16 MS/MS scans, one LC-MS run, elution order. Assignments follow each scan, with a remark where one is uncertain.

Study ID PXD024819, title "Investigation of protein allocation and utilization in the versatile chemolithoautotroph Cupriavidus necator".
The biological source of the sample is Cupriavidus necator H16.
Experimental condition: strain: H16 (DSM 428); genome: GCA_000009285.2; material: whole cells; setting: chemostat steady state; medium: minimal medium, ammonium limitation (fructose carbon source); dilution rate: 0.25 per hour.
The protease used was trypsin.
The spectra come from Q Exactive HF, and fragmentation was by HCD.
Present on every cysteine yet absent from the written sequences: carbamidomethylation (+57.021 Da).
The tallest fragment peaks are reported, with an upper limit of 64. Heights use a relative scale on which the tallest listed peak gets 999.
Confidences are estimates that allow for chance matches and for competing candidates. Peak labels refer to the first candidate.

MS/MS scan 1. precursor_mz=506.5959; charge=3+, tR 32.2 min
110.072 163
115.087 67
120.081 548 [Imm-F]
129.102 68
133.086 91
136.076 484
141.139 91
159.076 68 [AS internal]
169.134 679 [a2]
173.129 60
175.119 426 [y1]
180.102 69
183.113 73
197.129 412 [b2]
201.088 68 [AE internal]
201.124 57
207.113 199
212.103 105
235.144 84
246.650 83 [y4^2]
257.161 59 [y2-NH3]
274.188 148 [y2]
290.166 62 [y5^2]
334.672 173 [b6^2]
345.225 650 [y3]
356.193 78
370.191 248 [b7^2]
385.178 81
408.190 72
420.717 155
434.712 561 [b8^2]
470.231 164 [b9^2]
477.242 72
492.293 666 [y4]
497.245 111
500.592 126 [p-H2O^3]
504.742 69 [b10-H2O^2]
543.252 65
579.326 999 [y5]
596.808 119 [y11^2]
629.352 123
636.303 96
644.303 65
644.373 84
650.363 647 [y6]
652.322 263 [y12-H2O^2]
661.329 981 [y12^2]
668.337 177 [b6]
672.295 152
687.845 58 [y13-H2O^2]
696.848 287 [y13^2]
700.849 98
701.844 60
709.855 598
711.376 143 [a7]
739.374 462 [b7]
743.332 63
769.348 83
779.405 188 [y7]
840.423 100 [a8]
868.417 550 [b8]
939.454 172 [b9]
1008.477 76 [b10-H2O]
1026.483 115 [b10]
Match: [Delta:H(2)C(2)]-VAEREGAEASFAVR (0.60); or none of these (0.40)

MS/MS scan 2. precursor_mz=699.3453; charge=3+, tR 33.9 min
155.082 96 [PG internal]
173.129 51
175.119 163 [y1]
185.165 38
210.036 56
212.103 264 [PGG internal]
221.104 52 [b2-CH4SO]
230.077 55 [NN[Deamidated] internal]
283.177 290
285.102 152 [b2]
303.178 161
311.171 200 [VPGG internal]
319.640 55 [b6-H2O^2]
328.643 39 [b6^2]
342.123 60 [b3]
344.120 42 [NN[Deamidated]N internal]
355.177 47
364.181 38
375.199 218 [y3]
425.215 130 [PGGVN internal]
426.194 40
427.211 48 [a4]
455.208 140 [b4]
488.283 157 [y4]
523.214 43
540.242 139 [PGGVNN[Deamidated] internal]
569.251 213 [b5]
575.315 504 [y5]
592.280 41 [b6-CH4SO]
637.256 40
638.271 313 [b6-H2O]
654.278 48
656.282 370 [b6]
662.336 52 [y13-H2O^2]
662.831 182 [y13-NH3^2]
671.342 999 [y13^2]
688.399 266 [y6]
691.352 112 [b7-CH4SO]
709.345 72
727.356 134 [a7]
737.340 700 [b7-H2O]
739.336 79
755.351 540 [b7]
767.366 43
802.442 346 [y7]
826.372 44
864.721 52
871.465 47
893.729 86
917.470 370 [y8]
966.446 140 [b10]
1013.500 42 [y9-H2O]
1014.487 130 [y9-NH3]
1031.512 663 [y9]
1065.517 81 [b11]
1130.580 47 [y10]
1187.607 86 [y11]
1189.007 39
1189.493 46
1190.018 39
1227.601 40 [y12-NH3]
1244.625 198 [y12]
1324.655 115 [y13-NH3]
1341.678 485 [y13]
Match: M[Oxidation]HGINSVPGGVNN[Deamidated]NLSIAER (0.95)

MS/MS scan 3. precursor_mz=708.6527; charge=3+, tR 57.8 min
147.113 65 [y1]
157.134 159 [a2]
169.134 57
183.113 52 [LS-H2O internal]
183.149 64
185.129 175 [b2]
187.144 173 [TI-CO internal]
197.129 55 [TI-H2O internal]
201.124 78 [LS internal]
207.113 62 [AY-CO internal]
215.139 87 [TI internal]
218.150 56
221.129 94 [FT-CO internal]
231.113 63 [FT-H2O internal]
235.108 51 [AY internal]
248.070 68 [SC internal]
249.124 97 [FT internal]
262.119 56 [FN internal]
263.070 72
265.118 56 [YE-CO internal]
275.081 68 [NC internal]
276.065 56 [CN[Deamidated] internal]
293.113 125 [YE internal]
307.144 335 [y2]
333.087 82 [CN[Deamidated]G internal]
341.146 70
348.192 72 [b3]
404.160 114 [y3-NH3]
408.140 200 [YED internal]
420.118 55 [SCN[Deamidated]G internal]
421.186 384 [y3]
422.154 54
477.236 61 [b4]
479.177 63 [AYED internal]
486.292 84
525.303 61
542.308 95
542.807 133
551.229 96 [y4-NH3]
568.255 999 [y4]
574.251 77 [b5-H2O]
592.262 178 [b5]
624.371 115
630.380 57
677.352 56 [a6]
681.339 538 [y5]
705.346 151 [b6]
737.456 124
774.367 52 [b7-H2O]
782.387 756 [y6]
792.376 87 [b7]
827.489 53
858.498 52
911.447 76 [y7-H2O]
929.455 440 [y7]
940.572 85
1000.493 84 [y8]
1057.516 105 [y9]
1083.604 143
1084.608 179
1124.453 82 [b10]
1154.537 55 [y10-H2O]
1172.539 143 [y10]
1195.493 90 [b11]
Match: LAYEDLSCN[Deamidated]GAFTIFNCK (0.99)

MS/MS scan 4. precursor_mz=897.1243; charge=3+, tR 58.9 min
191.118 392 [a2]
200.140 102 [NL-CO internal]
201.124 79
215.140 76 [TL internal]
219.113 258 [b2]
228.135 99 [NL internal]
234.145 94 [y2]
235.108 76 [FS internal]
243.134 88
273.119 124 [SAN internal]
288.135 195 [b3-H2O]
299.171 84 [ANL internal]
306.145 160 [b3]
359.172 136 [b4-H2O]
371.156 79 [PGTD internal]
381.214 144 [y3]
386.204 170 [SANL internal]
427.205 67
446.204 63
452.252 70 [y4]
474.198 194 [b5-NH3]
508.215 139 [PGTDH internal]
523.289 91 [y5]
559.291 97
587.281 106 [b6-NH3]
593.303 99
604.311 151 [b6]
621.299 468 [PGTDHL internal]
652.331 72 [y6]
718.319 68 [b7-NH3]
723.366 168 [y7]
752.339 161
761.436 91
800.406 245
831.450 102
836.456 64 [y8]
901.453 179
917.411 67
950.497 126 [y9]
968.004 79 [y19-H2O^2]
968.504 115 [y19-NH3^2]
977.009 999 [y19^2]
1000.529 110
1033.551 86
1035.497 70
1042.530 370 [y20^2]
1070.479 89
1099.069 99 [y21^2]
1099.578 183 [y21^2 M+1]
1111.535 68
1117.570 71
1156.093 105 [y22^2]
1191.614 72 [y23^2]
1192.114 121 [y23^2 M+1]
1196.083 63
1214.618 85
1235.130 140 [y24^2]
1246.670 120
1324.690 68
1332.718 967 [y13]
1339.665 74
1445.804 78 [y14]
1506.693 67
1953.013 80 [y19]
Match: AFSANLMPGTDHLPATLNIAEAAFSK with an M+2 precursor (0.99)

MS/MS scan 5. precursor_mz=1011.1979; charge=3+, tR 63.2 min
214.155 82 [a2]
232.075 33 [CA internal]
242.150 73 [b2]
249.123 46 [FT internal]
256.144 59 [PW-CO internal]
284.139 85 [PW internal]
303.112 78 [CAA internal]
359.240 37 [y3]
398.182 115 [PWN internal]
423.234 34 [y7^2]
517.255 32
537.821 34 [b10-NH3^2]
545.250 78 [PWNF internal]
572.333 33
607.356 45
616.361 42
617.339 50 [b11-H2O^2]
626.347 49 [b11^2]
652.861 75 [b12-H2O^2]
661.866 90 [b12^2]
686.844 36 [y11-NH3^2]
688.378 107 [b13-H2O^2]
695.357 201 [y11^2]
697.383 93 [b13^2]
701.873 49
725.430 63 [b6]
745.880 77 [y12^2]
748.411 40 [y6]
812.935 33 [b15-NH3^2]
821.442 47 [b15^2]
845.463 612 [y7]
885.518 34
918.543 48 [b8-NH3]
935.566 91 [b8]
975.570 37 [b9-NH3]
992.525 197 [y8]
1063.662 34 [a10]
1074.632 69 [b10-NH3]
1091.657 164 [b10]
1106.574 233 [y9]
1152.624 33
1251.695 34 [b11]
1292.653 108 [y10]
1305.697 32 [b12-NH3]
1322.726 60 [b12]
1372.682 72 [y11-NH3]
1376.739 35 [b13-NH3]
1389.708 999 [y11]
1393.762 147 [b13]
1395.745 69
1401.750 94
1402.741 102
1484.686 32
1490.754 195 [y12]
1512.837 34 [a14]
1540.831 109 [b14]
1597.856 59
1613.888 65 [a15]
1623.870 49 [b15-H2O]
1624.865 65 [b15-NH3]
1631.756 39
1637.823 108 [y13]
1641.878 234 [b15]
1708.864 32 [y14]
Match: QIVVREPIGVCAAFTPWNFPFNQAIR with an M+1 precursor (0.99)

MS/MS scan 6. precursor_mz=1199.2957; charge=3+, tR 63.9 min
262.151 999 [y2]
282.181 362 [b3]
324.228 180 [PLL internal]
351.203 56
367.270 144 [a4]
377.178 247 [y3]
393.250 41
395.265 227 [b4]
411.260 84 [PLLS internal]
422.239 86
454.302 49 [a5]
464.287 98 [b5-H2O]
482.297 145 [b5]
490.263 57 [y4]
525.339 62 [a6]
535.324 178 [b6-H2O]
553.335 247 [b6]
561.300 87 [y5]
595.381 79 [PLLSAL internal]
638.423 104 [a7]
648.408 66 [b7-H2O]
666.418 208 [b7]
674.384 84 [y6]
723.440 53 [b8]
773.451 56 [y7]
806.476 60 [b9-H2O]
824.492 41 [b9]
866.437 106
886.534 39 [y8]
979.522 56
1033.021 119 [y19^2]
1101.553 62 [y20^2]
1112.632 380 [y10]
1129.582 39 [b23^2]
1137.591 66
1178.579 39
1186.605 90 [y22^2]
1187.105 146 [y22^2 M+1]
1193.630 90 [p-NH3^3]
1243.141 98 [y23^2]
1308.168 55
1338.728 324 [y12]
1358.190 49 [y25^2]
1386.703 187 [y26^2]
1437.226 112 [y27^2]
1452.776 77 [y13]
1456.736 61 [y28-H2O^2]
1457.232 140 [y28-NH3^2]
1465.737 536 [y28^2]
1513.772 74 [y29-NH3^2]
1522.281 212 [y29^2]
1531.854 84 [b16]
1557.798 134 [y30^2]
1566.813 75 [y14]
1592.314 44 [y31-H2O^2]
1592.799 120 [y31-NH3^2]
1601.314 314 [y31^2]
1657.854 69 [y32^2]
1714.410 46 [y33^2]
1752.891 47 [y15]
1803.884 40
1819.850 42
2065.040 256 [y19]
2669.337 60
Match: APLLSALGTGTEIGLHPGSAWNNPEPEIVLAIN[Deamidated]SR (0.99)

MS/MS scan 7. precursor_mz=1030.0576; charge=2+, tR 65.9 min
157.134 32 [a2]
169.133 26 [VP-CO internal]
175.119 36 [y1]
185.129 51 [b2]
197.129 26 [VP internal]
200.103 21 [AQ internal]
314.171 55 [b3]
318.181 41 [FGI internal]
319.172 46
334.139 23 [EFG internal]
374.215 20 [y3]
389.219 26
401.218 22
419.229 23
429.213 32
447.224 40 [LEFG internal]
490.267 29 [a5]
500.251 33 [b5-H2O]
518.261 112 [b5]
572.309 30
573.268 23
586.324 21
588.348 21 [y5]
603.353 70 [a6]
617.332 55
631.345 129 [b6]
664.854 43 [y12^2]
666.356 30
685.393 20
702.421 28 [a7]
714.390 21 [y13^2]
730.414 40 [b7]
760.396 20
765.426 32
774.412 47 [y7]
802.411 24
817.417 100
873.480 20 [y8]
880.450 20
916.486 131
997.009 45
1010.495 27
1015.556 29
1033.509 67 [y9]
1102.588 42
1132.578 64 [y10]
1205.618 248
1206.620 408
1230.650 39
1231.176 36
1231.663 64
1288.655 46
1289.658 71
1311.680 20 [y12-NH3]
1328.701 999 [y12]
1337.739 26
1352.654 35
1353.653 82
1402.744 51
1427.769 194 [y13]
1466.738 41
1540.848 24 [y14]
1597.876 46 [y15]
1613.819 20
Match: ALEFGIVPVVCVGETLAQR with an M+1 precursor (0.99)

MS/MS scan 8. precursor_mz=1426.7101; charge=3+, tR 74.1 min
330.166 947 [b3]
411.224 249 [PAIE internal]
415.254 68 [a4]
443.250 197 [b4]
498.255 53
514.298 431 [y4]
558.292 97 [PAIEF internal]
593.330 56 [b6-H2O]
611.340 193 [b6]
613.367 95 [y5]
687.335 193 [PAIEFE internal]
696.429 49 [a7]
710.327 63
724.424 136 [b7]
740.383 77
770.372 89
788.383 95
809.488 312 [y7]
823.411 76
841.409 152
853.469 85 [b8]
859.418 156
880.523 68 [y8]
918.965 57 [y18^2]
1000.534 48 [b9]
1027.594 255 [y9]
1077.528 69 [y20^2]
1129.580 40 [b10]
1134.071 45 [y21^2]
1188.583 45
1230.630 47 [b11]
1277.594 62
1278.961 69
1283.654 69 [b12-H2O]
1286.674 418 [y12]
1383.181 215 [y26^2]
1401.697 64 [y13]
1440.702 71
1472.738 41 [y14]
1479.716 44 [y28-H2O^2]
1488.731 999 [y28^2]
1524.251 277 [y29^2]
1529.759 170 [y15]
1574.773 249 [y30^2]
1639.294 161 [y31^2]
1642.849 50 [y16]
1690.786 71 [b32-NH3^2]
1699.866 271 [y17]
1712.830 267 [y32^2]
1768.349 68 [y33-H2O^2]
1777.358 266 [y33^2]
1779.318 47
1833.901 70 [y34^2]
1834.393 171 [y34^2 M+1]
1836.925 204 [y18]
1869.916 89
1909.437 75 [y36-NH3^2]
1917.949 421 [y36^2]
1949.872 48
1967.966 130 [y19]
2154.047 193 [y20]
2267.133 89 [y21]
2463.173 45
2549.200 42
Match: SELLPAIEFETAPNPACAVIWMHGLGADGSDFAPVVPELR with an M+1 precursor (0.99)

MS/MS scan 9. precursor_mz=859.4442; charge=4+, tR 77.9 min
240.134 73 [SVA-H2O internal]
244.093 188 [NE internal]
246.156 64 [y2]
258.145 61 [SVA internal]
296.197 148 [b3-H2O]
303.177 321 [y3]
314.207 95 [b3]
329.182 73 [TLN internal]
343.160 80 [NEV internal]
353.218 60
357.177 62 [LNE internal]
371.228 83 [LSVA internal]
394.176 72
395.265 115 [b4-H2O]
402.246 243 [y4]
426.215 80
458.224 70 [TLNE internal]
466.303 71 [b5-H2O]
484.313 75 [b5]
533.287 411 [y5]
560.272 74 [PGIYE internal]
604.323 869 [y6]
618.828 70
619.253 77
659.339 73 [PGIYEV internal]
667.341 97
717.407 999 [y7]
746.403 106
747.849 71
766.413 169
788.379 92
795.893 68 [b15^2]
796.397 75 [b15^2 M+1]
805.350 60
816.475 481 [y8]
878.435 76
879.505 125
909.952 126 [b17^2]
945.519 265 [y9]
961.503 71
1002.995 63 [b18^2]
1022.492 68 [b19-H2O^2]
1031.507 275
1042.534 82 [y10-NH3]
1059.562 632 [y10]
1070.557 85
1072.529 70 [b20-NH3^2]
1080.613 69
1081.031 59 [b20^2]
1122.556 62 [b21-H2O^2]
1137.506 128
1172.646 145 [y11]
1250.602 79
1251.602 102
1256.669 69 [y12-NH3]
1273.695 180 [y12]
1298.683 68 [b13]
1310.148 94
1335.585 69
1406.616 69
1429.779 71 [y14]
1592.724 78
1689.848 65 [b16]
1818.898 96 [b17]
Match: LLSVAGDCSKPGIYEVEWGVTLNEVLAMVGAR with an M+1 precursor (0.99)

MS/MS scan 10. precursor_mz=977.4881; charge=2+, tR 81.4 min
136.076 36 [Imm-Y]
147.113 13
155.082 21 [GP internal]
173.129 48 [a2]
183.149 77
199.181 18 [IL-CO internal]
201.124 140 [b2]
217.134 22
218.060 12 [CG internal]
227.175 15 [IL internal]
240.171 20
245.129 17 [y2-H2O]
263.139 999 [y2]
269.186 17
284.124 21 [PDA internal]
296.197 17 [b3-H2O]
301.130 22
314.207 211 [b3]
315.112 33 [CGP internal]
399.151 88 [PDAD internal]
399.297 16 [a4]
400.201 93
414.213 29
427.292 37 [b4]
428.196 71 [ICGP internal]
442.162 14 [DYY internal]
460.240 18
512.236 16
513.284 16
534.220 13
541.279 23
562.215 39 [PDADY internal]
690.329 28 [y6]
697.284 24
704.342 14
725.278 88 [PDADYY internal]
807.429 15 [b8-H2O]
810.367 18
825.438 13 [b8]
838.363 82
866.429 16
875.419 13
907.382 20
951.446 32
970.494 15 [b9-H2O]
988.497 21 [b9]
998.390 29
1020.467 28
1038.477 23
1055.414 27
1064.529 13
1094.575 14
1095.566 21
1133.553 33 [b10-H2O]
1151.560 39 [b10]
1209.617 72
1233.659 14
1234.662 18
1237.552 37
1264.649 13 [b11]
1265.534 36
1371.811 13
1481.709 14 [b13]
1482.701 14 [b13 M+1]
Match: SILLPDADYYICGPIPF (0.99)
Specificity: one end was not made by the enzyme

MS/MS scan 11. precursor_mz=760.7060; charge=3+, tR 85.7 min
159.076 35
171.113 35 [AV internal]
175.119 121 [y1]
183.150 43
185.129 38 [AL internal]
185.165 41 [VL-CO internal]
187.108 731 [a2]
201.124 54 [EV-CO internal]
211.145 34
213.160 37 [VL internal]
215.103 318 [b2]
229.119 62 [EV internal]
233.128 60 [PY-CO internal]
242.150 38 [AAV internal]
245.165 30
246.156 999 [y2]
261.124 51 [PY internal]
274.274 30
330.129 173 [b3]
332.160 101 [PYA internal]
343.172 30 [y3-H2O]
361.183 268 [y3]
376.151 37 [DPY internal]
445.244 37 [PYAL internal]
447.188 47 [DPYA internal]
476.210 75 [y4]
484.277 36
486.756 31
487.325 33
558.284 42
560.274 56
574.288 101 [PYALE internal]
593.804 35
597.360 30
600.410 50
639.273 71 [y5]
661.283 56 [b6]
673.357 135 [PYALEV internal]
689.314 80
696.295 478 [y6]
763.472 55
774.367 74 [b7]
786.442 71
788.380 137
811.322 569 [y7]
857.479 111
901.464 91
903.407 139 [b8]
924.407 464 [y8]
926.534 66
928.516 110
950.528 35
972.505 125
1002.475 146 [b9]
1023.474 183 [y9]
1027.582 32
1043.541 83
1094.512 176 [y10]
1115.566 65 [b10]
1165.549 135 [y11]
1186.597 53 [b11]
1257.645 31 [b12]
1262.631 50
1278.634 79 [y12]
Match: DVDPYALEVLAAVLN[Deamidated]GYDN[Deamidated]AR (0.99)

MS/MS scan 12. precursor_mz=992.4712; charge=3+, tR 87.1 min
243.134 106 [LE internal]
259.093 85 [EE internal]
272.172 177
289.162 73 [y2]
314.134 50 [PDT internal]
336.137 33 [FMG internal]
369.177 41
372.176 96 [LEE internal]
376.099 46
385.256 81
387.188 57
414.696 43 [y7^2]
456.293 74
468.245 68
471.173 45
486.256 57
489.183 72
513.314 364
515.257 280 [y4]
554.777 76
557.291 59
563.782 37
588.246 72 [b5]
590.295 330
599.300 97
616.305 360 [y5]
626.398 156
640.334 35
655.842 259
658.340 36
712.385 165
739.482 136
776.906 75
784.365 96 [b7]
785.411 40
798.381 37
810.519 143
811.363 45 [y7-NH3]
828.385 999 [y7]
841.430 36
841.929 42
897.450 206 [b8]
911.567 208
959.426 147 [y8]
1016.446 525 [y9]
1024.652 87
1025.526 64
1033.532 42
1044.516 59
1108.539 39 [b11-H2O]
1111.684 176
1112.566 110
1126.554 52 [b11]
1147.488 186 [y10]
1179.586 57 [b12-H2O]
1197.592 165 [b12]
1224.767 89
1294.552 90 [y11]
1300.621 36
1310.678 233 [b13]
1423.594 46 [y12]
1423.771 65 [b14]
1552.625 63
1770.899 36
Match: VNCVN[Deamidated]PVIGATALLEEFMGMPDTPENR (0.50); or VN[Deamidated]CVNPVIGATALLEEFMGMPDTPENR (0.50)

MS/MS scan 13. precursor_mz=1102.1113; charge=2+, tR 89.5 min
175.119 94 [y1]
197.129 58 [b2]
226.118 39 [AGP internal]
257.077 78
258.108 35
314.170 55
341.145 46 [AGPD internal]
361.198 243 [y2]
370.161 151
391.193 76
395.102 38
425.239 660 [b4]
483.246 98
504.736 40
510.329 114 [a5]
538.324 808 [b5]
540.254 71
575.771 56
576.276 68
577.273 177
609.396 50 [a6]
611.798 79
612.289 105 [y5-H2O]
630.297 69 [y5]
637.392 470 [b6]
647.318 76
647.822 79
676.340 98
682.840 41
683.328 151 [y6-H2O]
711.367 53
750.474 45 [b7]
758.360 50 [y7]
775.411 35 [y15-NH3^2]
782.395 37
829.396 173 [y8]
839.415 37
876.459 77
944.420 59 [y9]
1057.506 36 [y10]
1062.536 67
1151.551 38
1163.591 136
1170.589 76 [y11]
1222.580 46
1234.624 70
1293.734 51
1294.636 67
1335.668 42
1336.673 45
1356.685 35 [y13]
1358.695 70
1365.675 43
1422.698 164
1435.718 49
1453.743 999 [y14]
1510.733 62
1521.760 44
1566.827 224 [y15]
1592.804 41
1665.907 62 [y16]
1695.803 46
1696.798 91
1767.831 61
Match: [Delta:H(2)C(2)]-IGIDLVIPSVLLDAGAGPDWR (0.90)

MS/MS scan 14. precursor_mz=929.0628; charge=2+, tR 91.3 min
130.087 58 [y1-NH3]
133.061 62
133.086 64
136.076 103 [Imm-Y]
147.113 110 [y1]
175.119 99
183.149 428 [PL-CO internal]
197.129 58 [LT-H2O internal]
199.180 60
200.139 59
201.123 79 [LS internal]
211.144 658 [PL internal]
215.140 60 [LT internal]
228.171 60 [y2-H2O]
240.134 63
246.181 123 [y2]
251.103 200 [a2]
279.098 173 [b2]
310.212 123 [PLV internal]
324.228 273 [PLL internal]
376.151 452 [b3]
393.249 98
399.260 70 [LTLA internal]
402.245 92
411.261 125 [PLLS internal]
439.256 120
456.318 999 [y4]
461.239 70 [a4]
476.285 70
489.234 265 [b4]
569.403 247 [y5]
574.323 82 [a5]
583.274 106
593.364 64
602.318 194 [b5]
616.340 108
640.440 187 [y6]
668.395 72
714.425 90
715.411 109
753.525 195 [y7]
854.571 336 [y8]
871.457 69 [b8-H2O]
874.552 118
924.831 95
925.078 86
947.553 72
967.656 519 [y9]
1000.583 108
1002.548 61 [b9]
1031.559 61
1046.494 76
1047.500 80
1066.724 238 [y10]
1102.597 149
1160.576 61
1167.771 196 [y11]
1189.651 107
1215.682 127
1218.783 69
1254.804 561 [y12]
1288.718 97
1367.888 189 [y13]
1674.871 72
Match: DYPLLSTVLTLALPLVK with an M+1 precursor (0.99)

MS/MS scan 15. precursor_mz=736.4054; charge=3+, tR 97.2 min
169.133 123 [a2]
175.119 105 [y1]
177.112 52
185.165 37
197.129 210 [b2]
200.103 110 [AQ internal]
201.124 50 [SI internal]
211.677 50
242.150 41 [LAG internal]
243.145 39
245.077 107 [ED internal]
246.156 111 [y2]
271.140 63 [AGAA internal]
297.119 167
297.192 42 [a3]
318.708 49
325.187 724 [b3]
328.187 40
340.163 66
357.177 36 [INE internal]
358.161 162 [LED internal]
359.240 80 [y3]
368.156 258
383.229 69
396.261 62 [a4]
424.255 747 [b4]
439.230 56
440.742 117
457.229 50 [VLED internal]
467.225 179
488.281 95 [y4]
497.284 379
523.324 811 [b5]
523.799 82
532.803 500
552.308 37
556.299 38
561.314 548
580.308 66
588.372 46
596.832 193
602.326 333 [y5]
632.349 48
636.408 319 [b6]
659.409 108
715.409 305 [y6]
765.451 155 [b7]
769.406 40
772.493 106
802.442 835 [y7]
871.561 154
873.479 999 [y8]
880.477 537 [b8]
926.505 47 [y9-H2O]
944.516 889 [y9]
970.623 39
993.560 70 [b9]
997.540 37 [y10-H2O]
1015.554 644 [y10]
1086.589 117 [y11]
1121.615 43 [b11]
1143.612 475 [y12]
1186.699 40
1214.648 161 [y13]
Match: [Delta:H(2)C(2)]-VAQVVLEDLAGAAAASINELAR (0.85); or none of these (0.15)

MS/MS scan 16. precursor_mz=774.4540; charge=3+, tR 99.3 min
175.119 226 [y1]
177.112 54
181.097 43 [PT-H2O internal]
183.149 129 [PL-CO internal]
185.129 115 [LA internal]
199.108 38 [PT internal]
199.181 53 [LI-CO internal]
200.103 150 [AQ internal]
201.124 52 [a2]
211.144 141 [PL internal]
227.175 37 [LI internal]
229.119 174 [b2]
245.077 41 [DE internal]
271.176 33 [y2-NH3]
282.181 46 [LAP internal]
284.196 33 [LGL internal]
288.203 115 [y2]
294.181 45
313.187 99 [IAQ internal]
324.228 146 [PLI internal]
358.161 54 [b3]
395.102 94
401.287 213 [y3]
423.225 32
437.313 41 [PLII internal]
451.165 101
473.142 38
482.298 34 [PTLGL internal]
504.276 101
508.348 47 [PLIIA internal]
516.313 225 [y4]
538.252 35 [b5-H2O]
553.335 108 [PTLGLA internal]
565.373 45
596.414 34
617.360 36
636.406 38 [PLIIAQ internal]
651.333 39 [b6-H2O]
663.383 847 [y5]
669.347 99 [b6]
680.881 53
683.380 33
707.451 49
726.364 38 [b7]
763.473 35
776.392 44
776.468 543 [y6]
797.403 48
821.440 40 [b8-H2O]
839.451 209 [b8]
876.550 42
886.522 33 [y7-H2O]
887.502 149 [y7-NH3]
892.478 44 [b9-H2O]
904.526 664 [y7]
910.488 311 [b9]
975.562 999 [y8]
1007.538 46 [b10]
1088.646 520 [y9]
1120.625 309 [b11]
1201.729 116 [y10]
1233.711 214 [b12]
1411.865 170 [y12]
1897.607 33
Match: LDEPTLGLAPLIIAQIFDIIR (0.99)
Specificity: one end was not made by the enzyme